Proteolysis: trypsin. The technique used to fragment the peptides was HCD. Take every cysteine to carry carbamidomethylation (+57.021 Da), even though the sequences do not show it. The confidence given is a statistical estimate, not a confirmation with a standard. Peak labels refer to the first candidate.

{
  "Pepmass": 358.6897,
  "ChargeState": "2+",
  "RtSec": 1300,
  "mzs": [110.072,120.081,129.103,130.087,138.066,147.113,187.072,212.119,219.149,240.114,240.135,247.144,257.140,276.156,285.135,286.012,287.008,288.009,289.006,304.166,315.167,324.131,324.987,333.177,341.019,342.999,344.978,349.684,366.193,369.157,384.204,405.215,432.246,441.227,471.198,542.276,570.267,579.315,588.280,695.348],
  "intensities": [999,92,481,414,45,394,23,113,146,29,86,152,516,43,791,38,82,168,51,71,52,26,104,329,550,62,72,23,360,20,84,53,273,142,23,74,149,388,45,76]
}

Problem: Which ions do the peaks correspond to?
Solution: 110.072 -> imm H; 285.135 -> b2+; 257.140 -> a2+; 129.103 -> y1-H2O+; 130.087 -> y1-NH3+; 147.113 -> y1+; 579.315 -> y5+; 366.193 -> b3-H2O+; 333.177 -> y3+; 432.246 -> y4+; 247.144 -> internal-FV; 570.267 -> b5+; 219.149 -> internal-FV-CO; 441.227 -> b4+; 120.081 -> imm F; 384.204 -> b3+; 542.276 -> a5+; 304.166 -> internal-FVG; 315.167 -> y3-H2O+; 276.156 -> y2+; 349.684 -> precursor-H2O++; 187.072 -> internal-GE

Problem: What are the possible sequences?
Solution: HFVGEK
Match confidence: high

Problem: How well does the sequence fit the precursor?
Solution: With a calculated m/z of 358.6899, the error comes to -0.7 ppm.

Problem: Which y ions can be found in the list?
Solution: y1, y2, y3, y4 and y5.

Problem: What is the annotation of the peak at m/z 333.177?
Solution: It is y3+ at m/z 333.177: the last 3 residues (GEK), charge 1+.